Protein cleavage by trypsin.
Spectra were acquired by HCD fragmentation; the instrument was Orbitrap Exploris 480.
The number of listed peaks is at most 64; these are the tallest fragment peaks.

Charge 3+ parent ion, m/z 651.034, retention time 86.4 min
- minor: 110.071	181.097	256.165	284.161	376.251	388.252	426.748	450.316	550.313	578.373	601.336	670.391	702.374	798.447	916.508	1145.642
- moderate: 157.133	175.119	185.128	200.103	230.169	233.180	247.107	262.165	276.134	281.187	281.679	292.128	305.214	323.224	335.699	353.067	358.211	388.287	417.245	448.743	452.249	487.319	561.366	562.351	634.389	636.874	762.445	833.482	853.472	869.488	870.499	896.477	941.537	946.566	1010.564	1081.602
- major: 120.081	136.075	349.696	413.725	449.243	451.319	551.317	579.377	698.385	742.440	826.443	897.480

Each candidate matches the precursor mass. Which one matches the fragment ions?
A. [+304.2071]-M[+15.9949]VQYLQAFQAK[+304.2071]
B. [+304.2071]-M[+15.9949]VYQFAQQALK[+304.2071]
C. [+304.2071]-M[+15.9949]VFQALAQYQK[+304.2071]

Answer: C
The b and y ion matches total 4 for A, 3 for B and 12 for C.

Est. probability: 99%
Peaks accounted for: imm F (120.081); imm Y (136.075); internal AL-28 (157.133); internal AL (185.128); internal QA (200.103); internal ALA (256.165); internal FQ (276.134); y2-17(2+) (281.679); internal QY (292.128); whole tag (305.214); y1 (451.319); b1 (452.249); b2-64 (487.319); b2 (551.317); y2-18 (561.366); y2-17 (562.351); y2 (579.377); b3-64 (634.389); a3 (670.391); b3 (698.385); y3 (742.440); b4-64 (762.445); a4 (798.447); b4 (826.443); b5-64 (833.482); y4-17 (853.472); a5 (869.488); y4 (870.499); b5 (897.480); y5 (941.537); b6-64 (946.566); b6 (1010.564); b7 (1081.602)